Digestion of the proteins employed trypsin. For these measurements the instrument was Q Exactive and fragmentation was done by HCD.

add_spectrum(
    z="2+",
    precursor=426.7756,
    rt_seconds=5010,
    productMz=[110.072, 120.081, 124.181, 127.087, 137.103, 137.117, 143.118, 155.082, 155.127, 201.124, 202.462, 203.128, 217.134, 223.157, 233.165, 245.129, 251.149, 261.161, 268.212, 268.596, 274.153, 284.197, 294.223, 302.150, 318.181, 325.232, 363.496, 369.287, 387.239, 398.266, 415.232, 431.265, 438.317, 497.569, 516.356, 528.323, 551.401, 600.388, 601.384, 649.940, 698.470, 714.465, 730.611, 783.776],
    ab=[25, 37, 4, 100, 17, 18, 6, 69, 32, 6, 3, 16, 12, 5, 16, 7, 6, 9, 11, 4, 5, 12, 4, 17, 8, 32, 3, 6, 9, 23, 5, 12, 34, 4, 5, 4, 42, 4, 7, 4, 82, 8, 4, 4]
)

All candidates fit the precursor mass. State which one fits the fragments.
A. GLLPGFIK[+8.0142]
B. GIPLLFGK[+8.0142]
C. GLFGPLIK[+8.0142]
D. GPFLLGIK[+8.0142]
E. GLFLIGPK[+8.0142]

Best fit: D
The matched b and y ions number 4 for A, 2 for B, 4 for C, 11 for D and 4 for E.

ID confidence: 0.99
Fragment ions: immonium F 120.081, a2 127.087, y1-H2O 137.117, b2 155.082, y1 155.127, int. PF-CO 217.134, int. FL-CO 233.165, int. PF 245.129, int. FL 261.161, y2 268.212, a3 274.153, int. LLG 284.197, b3 302.150, y3 325.232, a4 387.239, y7(2+) 398.266, b4 415.232, int. FLLG 431.265, y4 438.317, b5 528.323, y5 551.401, y6 698.470